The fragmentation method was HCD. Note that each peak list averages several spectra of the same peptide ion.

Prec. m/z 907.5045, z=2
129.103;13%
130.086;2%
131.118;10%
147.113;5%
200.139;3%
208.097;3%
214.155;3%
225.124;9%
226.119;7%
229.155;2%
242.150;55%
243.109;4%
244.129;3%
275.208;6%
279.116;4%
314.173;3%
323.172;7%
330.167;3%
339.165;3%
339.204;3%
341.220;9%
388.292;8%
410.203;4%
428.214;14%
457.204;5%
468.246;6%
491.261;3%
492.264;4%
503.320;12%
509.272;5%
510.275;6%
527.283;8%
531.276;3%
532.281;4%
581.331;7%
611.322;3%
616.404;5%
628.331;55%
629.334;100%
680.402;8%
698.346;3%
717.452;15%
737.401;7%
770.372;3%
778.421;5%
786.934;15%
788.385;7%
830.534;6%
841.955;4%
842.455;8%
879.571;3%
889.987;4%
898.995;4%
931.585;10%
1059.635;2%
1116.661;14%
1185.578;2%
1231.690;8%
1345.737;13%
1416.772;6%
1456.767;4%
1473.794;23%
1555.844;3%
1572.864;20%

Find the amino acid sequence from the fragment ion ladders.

The precursor, m/z 907.5045 with charge state 2+, has neutral mass 1812.994 Da.

In the y series, reading runs from the C-terminus and begins at water plus a proton (19.018):
y1 147.113: +128.095 = K
y2 275.208: +128.095 = K
y3 388.292: +113.084 = L/I
y4 503.320: +115.028 = D
y5 616.404: +113.084 = L/I
y6 717.452: +101.048 = T
y7 830.534: +113.082 = L/I
y8 931.585: +101.051 = T
y9 1059.635: +128.050 = Q
y10 1116.661: +57.026 = G
y11 1231.690: +115.029 = D
y12 1345.737: +114.047 = N
y13 1416.772: +71.035 = A
y14 1473.794: +57.022 = G
y15 1572.864: +99.070 = V
Remainder from the last y ion to MH+: 241.14 = tentatively L/I + Q, order unknown

b ladder, starting at 1.007 for a proton, read from the N-terminus:
b2 242.150: +241.143 = tentatively L/I + Q, order unknown
b3 341.220: +99.070 = V
b ion 698.346: +357.126 = an unresolved gap

So far the sequence reads <241.143>VGANDGQTLTLDLKK, with masses in place of the unread parts. L = Leu or Ile.

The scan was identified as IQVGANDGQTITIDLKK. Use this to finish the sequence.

IQ weighs 241.143, for the gap of 241.143.
The whole peptide comes to 1812.995 Da, against 1812.994 measured.

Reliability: almost certain
Peak labels: 242.150 b(2) | 1473.794 y(14) | 1572.864 y(15) | 786.934 y(15) 2+ | 717.452 y(6) | 1116.661 y(10) | 1345.737 y(12) | 129.103 y(1)-H2O | 503.320 y(4) | 931.585 y(8) | 341.220 b(3) | 225.124 b(2)-NH3 | 842.455 y(16)-NH3 2+ | 1231.690 y(11) | 388.292 y(3) | 737.401 y(14) 2+ | 275.208 y(2) | 830.534 y(7) | 1416.772 y(13) | 616.404 y(5) | 778.421 y(15)-NH3 2+ | 147.113 y(1) | 898.995 parent-NH3 2+ | 1456.767 y(14)-NH3 | 841.955 y(16)-H2O 2+ | 243.109 int. GAN | 1555.844 y(15)-NH3 | 214.155 a(2) | 698.346 b(7) | 330.167 int. TID | 130.086 y(1)-NH3 | 1059.635 y(9)